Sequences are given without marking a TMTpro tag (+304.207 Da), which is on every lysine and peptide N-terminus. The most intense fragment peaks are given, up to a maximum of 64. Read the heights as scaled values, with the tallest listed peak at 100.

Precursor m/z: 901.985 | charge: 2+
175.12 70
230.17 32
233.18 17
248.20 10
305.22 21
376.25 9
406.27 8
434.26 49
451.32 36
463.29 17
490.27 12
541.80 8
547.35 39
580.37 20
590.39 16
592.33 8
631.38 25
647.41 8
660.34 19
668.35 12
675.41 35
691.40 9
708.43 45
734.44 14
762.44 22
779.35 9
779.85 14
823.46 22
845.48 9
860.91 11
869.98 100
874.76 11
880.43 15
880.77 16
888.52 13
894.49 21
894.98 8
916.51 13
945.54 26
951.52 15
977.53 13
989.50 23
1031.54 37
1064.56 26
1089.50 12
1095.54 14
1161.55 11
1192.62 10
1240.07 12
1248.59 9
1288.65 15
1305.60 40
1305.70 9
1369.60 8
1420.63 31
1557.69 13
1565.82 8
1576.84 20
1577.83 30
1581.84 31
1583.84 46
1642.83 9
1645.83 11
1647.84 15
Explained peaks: [(451.32, "y1"), (580.37, "y2"), (708.43, "y3"), (823.46, "y4"), (894.49, "y5"), (434.26, "b1"), (547.35, "b2"), (675.41, "b3"), (762.44, "b4"), (1095.54, "b7"), (691.40, "y3-NH3"), (977.53, "y6-CH4SO"), (1064.56, "y7-CH4SO"), (1192.62, "y8-CH4SO"), (1305.70, "y9-CH4SO"), (845.48, "b5-CH4SO"), (916.51, "b6-CH4SO"), (1031.54, "b7-CH4SO"), (1288.65, "b9-CH4SO"), (406.27, "a1"), (647.41, "a3"), (734.44, "a4"), (869.98, "p-CH4SO^2"), (305.22, "intact tag")]
Proposed peptides:
- ELQSM(ox)ADQEK: 0.99
Modified residues: oxidation on M5
Elemental formula: C63[13C]14H129N15[15N]4O27S
Calculated mass: 1801.9377 Da
Backbone bonds with an ion: 9 of 9
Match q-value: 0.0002
Source protein: Pyrroline-5-carboxylate reductase 2 (Pycr2, Q922Q4)
Species: Mus musculus
Order taken from the database: none
Further peaks fit a co-eluting peptide: ASPALGSGHHDGSGDSLEM(ox)SSLDR (3+, m/z 901.77): y1 175.12, b2 463.29, y4 490.27, b4 631.38, b7 888.52, b8 945.54, y13 1369.60

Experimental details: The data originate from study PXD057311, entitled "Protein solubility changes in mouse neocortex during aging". Sample species: Mus musculus. Conditions of this sample: run type: fraction series; material: neocortex; fraction: basic pH fraction 42. The digesting enzyme was trypsin. Instrument: Orbitrap Exploris 480; fragmentation: HCD.